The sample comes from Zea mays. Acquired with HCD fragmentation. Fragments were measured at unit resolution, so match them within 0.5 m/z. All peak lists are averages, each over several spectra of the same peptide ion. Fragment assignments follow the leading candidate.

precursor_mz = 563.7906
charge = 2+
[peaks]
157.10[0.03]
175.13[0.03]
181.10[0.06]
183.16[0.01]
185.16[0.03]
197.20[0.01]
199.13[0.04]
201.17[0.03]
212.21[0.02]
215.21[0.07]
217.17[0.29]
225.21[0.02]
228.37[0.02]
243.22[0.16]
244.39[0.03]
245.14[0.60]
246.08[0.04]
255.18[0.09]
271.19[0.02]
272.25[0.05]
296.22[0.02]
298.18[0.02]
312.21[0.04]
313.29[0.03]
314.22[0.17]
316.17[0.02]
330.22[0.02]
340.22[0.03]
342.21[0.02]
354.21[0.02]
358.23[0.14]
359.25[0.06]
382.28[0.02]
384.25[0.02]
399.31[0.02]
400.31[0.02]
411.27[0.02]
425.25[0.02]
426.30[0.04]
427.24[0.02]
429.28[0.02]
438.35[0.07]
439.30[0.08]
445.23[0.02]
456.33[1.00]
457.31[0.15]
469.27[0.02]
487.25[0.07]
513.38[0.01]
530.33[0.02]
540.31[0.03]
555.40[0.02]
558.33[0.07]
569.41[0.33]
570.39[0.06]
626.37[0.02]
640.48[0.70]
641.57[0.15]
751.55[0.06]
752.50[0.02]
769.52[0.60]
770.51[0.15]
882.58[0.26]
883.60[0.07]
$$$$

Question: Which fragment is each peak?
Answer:
y1 175.13
y2 272.25
y3 359.25
y4 456.33
y5 569.41
y6 640.48
y7 769.52
y8 882.58
b2 245.14
b3 358.23
b4 487.25
b5 558.33
y1-H2O 157.10
y2-NH3 255.18
y4-H2O 438.35
y4-NH3 439.30
y7-H2O 751.55
b3-H2O 340.22
b5-H2O 540.31
a2 217.17
y4 iso1 457.31
y5 iso1 570.39
y6 iso1 641.57
y7 iso1 770.51
y8 iso1 883.60

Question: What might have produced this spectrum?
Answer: DELEALPSPR (confidence 0.99)

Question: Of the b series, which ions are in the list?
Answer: b2, b3, b4 and b5.

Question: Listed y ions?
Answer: y1, y2, y3, y4, y5, y6, y7 and y8.

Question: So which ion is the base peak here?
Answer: m/z: 456.33 | Ion: y4 | Description: the last 4 residues (PSPR), charge 1+

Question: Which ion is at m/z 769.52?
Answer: m/z: 769.52 | Ion: y7 | Description: the last 7 residues (EALPSPR), charge 1+